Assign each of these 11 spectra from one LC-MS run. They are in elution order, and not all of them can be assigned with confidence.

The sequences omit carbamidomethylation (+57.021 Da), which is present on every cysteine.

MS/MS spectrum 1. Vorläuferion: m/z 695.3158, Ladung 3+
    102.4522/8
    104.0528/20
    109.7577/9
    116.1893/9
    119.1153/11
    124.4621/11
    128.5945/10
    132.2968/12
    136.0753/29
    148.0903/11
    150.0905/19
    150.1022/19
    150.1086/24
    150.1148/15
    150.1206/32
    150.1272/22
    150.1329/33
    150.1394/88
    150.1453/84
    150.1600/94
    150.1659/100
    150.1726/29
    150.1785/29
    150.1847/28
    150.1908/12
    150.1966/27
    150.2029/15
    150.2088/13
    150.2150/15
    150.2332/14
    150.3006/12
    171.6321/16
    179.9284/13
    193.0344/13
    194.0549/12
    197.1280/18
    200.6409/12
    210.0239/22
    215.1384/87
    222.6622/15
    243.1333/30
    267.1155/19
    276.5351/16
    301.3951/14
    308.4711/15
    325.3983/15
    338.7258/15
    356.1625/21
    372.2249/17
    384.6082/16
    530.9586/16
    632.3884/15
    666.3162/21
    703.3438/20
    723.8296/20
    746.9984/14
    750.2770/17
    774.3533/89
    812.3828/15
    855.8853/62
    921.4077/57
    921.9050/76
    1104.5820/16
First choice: EIMYTDEKQDQCGPLEK
Confidence in the match: very likely
Calculated mass: 2082.9238 Da; Protein: Lipocalin/cytosolic fatty-acid binding domain-containing protein (LOC100050100, A0A9L0RPN5); Location: 172-188; Organism: Equus caballus; Cleavage: one end was not made by the enzyme
Annotation: y6+ at 703.3438, y11++ at 666.3162, y12++ at 723.8296, y13++ at 774.3533, y14++ at 855.8853, y15++ at 921.4077, b2+ at 243.1333, b3-H2O+ at 356.1625, a2+ at 215.1384, imm. M at 104.0528, imm. Y at 136.0753, y15++ iso1 at 921.9050

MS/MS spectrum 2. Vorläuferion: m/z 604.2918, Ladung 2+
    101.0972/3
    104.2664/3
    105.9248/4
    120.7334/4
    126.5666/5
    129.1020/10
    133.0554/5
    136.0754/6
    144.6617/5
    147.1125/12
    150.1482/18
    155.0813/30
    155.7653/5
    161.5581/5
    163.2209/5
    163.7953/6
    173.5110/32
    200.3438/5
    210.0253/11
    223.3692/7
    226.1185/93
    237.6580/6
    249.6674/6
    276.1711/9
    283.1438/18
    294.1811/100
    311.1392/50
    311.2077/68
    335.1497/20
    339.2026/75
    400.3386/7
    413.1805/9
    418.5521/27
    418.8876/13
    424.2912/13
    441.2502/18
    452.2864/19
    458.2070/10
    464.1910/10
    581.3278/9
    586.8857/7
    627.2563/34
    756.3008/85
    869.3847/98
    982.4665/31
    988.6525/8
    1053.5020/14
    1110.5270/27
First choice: PGAIIEYECR
Confidence in the match: near certain
Calculated mass: 1206.5703 Da
Annotation: y2+ at 335.1497, y3+ at 464.1910, y4+ at 627.2563, y5+ at 756.3008, y6+ at 869.3847, y7+ at 982.4665, y8+ at 1053.5020, y9+ at 1110.5270, b2+ at 155.0813, b3+ at 226.1185, b4+ at 339.2026, b5+ at 452.2864, b6+ at 581.3278, a4+ at 311.2077, a5+ at 424.2912, imm. Y at 136.0754

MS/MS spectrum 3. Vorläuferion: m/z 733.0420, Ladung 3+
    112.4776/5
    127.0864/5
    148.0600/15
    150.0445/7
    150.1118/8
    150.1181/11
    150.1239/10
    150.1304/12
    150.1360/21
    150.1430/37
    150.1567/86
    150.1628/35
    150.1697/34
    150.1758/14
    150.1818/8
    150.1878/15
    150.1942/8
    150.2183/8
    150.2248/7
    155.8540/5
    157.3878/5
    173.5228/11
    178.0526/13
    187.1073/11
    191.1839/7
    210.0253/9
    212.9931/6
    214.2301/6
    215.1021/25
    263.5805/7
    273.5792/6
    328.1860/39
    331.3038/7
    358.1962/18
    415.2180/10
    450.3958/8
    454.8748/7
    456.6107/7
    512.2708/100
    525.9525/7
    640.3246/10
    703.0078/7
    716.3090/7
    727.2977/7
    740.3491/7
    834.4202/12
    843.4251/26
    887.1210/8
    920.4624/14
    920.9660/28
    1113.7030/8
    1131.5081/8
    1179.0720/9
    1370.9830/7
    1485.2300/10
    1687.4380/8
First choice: DVLLPHKPAPEGSQSEPGPLE
Confidence in the match: very likely
Calculated mass: 2196.1063 Da; Protein: ABI family member 3 binding protein (ABI3BP, A0A3Q2HMS9); Location: 1203-1223; Organism: Equus caballus; Cleavage: one end was not made by the enzyme
Annotation: y1+ at 148.0600, y3+ at 358.1962, y4+ at 415.2180, y5+ at 512.2708, b2+ at 215.1021, b3+ at 328.1860, b16++ at 843.4251, b18++ at 920.4624, b16-H2O++ at 834.4202, a2+ at 187.1073, b18++ iso1 at 920.9660

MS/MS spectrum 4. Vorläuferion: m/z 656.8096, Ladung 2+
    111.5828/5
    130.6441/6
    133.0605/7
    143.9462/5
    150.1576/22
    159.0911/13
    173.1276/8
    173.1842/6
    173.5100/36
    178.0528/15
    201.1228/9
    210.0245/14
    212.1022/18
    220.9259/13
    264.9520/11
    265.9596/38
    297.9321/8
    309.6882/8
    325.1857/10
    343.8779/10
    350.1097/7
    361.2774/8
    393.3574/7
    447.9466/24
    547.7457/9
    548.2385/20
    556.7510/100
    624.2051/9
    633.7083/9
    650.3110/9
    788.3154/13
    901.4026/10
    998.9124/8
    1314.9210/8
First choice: VTPNLMGHLCGN
Confidence in the match: very likely
Calculated mass: 1311.6064 Da; Protein: Extracellular matrix protein 1 (ECM1, F6QYS3); Location: 439-450; Organism: Equus caballus; Cleavage: one end was not made by the enzyme
Annotation: y1+ at 133.0605, y3+ at 350.1097, y7+ at 788.3154, y8+ at 901.4026, y10++ at 556.7510, b2+ at 201.1228, y10-NH3++ at 548.2385, a2+ at 173.1276, int(PNL) at 325.1857, int(PNLMGH) at 650.3110

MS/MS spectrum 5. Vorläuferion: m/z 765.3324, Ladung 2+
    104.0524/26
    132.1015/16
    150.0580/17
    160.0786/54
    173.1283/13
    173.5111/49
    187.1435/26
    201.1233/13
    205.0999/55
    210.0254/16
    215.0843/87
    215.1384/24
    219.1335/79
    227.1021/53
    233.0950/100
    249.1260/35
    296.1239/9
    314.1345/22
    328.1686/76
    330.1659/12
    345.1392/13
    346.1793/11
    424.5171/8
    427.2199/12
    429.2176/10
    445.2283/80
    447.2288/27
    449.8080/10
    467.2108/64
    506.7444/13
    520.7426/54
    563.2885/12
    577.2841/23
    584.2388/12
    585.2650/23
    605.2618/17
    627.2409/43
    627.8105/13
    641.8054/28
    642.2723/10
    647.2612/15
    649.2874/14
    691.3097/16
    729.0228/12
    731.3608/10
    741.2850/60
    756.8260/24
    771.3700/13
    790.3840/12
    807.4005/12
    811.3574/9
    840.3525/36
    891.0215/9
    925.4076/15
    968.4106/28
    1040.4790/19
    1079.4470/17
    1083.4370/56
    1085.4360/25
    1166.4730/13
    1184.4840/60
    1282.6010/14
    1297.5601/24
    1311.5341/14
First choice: MTITDQVNCPESL with a sodium ion in place of a proton (+21.982 Da) (unlocalised)
Confidence in the match: very likely
Protein: Apolipoprotein D (APOD, A0A9L0SZP4); Location: 275-287; Organism: Equus caballus
Annotation: y1+ at 132.1015, y2+ at 219.1335, y4+ at 445.2283, y5+ at 605.2618, y9+ at 1083.4370, y10+ at 1184.4840, y11+ at 1297.5601, b2+ at 233.0950, b3+ at 346.1793, b4+ at 447.2288, b5+ at 584.2388, b7+ at 811.3574, b8+ at 925.4076, b9+ at 1085.4360, b11+ at 1311.5341, y2-H2O+ at 201.1233, y3-H2O+ at 330.1659, y4-H2O+ at 427.2199, y10-H2O+ at 1166.4730, b2-H2O+ at 215.0843, b3-H2O+ at 328.1686, b4-H2O+ at 429.2176, a2+ at 205.0999, precursor-NH3++ at 756.8260, int(TI-CO) at 187.1435, int(TI) at 215.1384, int(PE) at 227.1021, int(PES-H2O) at 296.1239, int(PES) at 314.1345, imm. M at 104.0524

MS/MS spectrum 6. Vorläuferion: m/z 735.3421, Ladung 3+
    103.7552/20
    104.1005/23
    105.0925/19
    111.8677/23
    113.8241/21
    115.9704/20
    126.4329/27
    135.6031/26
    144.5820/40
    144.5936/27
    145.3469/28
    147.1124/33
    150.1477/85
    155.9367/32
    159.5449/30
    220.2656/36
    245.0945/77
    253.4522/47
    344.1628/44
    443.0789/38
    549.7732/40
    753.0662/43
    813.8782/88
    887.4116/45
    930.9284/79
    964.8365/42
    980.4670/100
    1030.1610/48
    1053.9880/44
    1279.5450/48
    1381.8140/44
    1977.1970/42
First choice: PM(ox)VSFPVALSCHCGPCQIK
Confidence in the match: likely
Alternatives: P(ox)MVSFPVALSCHCGPCQIK (long shot)
Annotation, assuming the first: y1+ at 147.1124, y14++ at 813.8782, y15++ at 887.4116, y16++ at 930.9284, y17++ at 980.4670, y18++ at 1053.9880, b2+ at 245.0945, b3+ at 344.1628

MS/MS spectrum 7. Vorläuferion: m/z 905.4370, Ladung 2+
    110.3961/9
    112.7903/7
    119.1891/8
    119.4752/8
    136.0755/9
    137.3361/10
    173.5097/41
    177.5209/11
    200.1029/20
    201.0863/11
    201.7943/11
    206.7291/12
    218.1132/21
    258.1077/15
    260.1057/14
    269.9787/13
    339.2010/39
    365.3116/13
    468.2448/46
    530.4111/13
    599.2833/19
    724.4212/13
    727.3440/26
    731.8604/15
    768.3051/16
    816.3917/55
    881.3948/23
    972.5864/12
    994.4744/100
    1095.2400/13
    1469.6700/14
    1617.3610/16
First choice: DQCHVQLIPIQEMQA
Confidence in the match: very likely
Calculated mass: 1808.8549 Da; Cleavage: one end was not made by the enzyme
Annotation: y2+ at 218.1132, y7+ at 816.3917, b6+ at 768.3051, b7+ at 881.3948, b8+ at 994.4744, y2-H2O+ at 200.1029, y2-NH3+ at 201.0863, int(PIQ) at 339.2010, int(PIQE) at 468.2448, int(PIQEM) at 599.2833, int(PIQEMQ) at 727.3440

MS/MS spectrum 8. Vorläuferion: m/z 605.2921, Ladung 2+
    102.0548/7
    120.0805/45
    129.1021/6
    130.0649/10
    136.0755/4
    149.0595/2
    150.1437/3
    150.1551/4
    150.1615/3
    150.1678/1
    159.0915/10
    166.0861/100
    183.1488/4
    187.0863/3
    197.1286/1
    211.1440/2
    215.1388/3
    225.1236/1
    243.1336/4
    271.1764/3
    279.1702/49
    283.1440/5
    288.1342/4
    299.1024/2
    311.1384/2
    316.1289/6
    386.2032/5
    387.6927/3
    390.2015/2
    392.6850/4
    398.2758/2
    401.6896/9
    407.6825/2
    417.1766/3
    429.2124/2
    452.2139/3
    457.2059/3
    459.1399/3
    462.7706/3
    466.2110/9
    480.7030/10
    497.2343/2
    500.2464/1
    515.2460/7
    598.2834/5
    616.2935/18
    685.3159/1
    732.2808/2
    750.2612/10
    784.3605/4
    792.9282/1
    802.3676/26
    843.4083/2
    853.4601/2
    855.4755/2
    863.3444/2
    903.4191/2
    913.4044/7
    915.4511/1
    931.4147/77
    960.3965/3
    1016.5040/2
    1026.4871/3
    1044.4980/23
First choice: KAADETWELF
Confidence in the match: near certain
Calculated mass: 1208.5714 Da; Protein: Transthyretin (TTR, F6UL68); Location: 55-64; Organism: Equus caballus; Cleavage: one end was not made by the enzyme
Annotation: y1+ at 166.0861, y2+ at 279.1702, b3+ at 271.1764, b4+ at 386.2032, b5+ at 515.2460, b6+ at 616.2935, b7+ at 802.3676, b7++ at 401.6896, b8+ at 931.4147, b8++ at 466.2110, b9+ at 1044.4980, y3-H2O+ at 390.2015, b5-H2O+ at 497.2343, b6-H2O+ at 598.2834, b7-H2O+ at 784.3605, b7-H2O++ at 392.6850, b8-H2O+ at 913.4044, b8-H2O++ at 457.2059, b9-H2O+ at 1026.4871, a8+ at 903.4191, a9+ at 1016.5040, int(EL-CO) at 215.1388, int(EL-H2O) at 225.1236, int(EL) at 243.1336, int(TW) at 288.1342, int(WE) at 316.1289, int(ETW) at 417.1766, int(WEL) at 429.2124, imm. E at 102.0548, imm. F at 120.0805, imm. W at 159.0915

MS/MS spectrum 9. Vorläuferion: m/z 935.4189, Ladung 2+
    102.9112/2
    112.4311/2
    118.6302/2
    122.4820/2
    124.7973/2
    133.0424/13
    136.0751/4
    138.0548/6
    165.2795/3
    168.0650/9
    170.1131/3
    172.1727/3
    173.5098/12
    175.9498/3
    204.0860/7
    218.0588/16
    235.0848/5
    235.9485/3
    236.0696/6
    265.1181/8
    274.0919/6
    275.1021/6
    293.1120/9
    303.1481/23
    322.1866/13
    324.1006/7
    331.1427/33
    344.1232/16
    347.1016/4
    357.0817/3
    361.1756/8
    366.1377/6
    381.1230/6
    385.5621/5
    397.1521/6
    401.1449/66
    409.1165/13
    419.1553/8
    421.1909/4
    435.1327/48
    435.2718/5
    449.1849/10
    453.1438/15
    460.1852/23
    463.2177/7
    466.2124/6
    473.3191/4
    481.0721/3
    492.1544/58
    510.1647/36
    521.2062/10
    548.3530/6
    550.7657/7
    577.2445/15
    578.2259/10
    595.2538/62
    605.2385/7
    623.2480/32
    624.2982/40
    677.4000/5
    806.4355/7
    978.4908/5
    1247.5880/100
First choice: EYCGIPGDGDEELLRF
Confidence in the match: near certain
Calculated mass: 1868.8251 Da; Protein: Protein AMBP (AMBP, A0A5F5PEG5); Location: 335-350; Organism: Equus caballus; Cleavage: one end was not made by the enzyme
Annotation: y2+ at 322.1866, y3+ at 435.2718, y4+ at 548.3530, y5+ at 677.4000, y6+ at 806.4355, y8+ at 978.4908, y11+ at 1247.5880, y11++ at 624.2982, b2+ at 293.1120, b3+ at 453.1438, b4+ at 510.1647, b5+ at 623.2480, b2-H2O+ at 275.1021, b3-H2O+ at 435.1327, b4-H2O+ at 492.1544, b5-H2O+ at 605.2385, a2+ at 265.1181, a5+ at 595.2538, int(CG) at 218.0588, int(YC) at 324.1006, int(CGI) at 331.1427, int(YCG) at 381.1230, imm. C(cam) at 133.0424, imm. Y at 136.0751

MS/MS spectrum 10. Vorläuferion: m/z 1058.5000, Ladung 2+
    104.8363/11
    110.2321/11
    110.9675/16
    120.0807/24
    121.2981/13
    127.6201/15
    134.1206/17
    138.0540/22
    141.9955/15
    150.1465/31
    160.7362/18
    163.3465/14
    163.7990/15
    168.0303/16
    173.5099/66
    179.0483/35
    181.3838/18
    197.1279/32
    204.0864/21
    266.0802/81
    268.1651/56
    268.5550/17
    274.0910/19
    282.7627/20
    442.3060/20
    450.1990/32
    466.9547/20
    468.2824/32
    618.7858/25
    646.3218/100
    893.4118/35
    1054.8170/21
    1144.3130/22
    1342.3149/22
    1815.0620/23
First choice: LPGCPPGVDPM(ox)VSFPVALSC
Confidence in the match: toss-up
Alternatives: LPGCPPGVDP(ox)MVSFPVALSC (long shot); LPGCPP(ox)GVDPMVSFPVALSC (long shot)
Annotation, assuming the first: y1+ at 179.0483, y2+ at 266.0802, y4+ at 450.1990, y6+ at 646.3218, b3+ at 268.1651, b9+ at 893.4118, int(PVALS) at 468.2824, imm. F at 120.0807

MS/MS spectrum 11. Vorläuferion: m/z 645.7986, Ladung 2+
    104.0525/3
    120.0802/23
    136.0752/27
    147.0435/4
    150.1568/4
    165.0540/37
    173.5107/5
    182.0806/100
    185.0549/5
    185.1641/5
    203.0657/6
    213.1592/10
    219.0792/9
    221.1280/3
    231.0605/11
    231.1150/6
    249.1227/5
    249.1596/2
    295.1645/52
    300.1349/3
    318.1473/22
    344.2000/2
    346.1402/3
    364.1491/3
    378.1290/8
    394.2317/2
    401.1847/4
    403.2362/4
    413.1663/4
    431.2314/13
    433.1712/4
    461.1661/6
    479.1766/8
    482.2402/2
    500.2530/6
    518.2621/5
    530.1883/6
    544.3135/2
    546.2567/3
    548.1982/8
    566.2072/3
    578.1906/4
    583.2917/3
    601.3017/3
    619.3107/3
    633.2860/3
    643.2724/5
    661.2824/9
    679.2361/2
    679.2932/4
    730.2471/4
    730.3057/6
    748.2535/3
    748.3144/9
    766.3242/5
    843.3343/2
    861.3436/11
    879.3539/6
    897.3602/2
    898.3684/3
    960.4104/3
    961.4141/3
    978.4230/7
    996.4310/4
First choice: DDFTSLSMVLY
Confidence in the match: near certain
Calculated mass: 1289.5850 Da; Protein: Vitamin D-binding protein (GC, F6T0P6); Location: 52-62; Organism: Equus caballus; Cleavage: one end was not made by the enzyme
Annotation: y1+ at 182.0806, y2+ at 295.1645, y3+ at 394.2317, b2+ at 231.0605, b3+ at 378.1290, b4+ at 479.1766, b5+ at 566.2072, b6+ at 679.2932, b7+ at 766.3242, b8+ at 897.3602, b9+ at 996.4310, b4-H2O+ at 461.1661, b5-H2O+ at 548.1982, b6-H2O+ at 661.2824, b7-H2O+ at 748.3144, b8-H2O+ at 879.3539, b9-H2O+ at 978.4230, a2+ at 203.0657, int(VL-CO) at 185.1641, int(VL) at 213.1592, int(SM) at 219.0792, int(FT-CO) at 221.1280, int(MV) at 231.1150, int(FT) at 249.1227, int(SMV-H2O) at 300.1349, int(SMV) at 318.1473, int(MVL) at 344.2000, int(DFT-H2O) at 346.1402, int(DFT) at 364.1491, int(LSMV) at 431.2314, imm. M at 104.0525, imm. F at 120.0802, imm. Y at 136.0752

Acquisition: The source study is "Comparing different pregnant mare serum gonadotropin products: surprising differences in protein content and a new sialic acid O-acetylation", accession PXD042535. Species of origin: Equus caballus. Conditions of this sample: material: pregnant mare serum gonadotropin product; product: company C. Proteolysis was carried out with trypsin. MS instrument: Q Exactive.